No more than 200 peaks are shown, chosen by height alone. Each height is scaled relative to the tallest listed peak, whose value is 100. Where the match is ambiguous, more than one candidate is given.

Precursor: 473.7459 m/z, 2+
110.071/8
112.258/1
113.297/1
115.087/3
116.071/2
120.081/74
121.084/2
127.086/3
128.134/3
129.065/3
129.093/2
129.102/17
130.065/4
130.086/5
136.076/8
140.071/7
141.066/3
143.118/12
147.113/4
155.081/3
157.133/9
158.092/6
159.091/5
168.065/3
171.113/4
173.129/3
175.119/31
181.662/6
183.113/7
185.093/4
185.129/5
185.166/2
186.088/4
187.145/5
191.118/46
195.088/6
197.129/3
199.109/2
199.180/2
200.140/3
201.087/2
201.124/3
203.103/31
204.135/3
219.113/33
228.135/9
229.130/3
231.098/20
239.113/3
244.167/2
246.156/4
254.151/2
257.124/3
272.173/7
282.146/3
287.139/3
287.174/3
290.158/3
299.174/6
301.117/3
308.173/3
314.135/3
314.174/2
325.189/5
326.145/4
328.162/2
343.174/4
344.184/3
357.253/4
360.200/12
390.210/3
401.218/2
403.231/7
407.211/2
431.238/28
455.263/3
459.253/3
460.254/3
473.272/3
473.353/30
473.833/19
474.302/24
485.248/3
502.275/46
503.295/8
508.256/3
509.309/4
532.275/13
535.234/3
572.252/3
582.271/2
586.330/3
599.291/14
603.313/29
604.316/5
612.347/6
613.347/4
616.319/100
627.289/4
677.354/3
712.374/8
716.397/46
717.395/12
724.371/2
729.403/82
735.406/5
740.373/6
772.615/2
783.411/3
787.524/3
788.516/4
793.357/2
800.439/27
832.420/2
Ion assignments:
175.119,y1
403.231,y3
532.275,y4
603.313,y5
716.397,y6
231.098,b2
344.184,b3
158.092,y1-NH3
203.103,a2
604.316,y5 isotope
717.395,y6 isotope
Candidate: TELAELDR (prob. 99%)
Calculated monoisotopic mass: 945.4767 Da; Mass error: +0.6 ppm; Matched intensity: 19%; Cleavages seen: 5 of 7; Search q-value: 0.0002; Taxon: Mycobacterium tuberculosis; Precursor neutral mass: 945.477 Da
Probable co-eluting peptide: FALNAANAR (2+, m/z 474.26): b2 219.113, y2 246.156, y3 360.200, y4 431.238, y5 502.275, y6 616.319, y7 729.403, y8 800.439

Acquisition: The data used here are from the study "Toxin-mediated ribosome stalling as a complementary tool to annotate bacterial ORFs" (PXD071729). The biological material was derived from Mycobacterium tuberculosis H37Rv. Enzyme used for proteolysis: trypsin. Measured on Orbitrap Eclipse.